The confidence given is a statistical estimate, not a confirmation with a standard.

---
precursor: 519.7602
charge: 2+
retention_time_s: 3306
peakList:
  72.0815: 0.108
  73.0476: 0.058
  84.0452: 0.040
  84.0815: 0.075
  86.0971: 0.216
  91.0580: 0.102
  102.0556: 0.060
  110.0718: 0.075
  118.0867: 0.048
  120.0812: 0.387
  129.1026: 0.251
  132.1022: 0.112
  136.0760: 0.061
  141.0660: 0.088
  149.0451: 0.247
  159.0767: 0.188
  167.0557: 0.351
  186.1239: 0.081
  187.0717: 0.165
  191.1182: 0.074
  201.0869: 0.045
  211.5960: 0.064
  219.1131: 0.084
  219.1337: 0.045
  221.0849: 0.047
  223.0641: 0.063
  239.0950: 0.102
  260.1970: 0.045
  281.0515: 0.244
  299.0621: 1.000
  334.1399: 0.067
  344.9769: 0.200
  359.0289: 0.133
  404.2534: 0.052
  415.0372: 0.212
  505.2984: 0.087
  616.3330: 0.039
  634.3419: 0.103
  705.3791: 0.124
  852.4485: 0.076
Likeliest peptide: GEFAETSGKL
Probability: 0.99
Mods: none | Monoisotopic mass: 1037.5029 Da | Precursor mass error: +2.8 ppm | Bond coverage: 7 of 9 | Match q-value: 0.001 | Measured neutral mass: 1037.506 Da | Residues the ladder does not order: G1-E2, S7-G8
Ion assignments:
* 132.1022 = y(1)
* 260.1970 = y(2)
* 404.2534 = y(4)
* 505.2984 = y(5)
* 634.3419 = y(6)
* 705.3791 = y(7)
* 852.4485 = y(8)
* 187.0717 = b(2)
* 334.1399 = b(3)
* 616.3330 = y(6)-H2O
* 159.0767 = a(2)
* 84.0452 = immonium E-H2O
* 84.0815 = immonium K-NH3
* 86.0971 = immonium L/I
* 102.0556 = immonium E
* 120.0812 = immonium F

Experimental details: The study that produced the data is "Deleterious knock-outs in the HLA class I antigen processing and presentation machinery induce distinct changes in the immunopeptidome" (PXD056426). Sample: Homo sapiens. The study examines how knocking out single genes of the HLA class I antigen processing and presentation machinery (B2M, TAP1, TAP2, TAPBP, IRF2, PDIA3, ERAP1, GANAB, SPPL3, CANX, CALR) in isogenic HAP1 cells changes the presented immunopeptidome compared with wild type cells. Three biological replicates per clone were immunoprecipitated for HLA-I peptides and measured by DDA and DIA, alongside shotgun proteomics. Conditions of this sample: strain: HAP1; material: cultured cells; extract: HLA class I immunopeptides (W6/32 immunoprecipitation). Digestion: none; peptides measured without protease treatment. Which instrument and fragmentation? Q Exactive HF and HCD.